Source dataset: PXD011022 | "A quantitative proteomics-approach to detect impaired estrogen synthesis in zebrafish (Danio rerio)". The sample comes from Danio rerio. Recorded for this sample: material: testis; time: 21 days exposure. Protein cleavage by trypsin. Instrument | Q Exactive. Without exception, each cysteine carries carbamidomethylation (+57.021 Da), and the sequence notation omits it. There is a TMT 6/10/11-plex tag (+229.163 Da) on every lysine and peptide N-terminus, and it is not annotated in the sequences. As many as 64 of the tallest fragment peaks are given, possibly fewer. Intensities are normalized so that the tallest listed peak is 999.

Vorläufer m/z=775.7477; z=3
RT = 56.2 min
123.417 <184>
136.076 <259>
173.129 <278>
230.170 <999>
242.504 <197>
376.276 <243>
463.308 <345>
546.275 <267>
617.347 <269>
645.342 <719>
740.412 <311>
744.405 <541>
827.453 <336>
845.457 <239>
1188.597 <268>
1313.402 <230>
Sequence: SGDGVVTVEDLQGVYNSK
Conf.: fairly high, 90%
Alternatives: none found
Modifications: only the fixed ones
Calculated monoisotopic mass: 2324.2266 Da
Error: -2.3 ppm
Bonds covered: 8 of 17
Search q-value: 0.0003
Protein match: Calcyphosine-like a (capsla, A0A0R4IPL6)
Protein positions: 106-123
Protein's organism: Danio rerio
Measured neutral mass: 2324.221 Da
Assigned peaks:
- 136.076: immonium Y
- 230.170: tag ion
- 376.276: y1
- 463.308: y2
- 546.275: b4
- 617.347: a5
- 645.342: b5
- 740.412: y4
- 744.405: b6
- 827.453: b7-H2O
- 845.457: b7
- 1188.597: b10